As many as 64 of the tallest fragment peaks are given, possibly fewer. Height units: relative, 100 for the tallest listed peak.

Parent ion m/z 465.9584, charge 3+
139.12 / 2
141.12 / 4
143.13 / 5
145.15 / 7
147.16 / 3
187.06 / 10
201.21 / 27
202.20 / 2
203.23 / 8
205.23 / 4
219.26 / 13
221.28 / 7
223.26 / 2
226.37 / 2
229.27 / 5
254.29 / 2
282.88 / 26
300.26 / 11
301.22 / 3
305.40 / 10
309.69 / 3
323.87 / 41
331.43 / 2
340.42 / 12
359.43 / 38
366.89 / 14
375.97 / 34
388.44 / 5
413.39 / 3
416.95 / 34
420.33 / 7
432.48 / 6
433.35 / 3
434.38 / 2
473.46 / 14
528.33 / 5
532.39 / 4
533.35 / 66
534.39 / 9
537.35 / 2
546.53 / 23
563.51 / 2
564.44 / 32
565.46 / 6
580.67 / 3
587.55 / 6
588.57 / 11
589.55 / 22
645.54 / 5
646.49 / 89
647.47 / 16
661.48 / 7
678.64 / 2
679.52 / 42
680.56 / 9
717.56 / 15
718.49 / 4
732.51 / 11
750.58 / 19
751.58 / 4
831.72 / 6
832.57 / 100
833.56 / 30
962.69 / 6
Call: [iTRAQ8plex]-DLIADLK[iTRAQ8plex]
Confidence: secure, 99%
Competing matches: none close
Elemental formula: C49[13C]14H110N14[15N]2O18 | Error: -4.3 ppm | Intensity explained: 77% | Cleavages seen: 6 of 6 | Stretches of unproven order: none
Fragment matches: 226.37 y1^2, 282.88 y2^2, 323.87 b3^2, 340.42 y3^2, 359.43 b4^2, 366.89 y4-18^2, 375.97 y4^2, 416.95 b5^2, 420.33 b1, 432.48 y5^2, 473.46 b6^2, 533.35 b2, 534.39 b2 13C, 546.53 y2-18, 564.44 y2, 565.46 y2 13C, 646.49 b3, 647.47 b3 13C, 661.48 y3-18, 679.52 y3, 680.56 y3 13C, 717.56 b4, 718.49 b4 13C, 732.51 y4-18, 750.58 y4, 751.58 y4 13C, 832.57 b5, 833.56 b5 13C

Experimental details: Species sampled: Rattus rattus. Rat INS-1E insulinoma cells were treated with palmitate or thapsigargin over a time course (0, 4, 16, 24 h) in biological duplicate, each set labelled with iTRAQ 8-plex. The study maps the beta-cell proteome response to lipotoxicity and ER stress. Protease for the digest: trypsin. Measured on LTQ Orbitrap Velos (CID). Expect fragment mass errors of up to 0.5 m/z.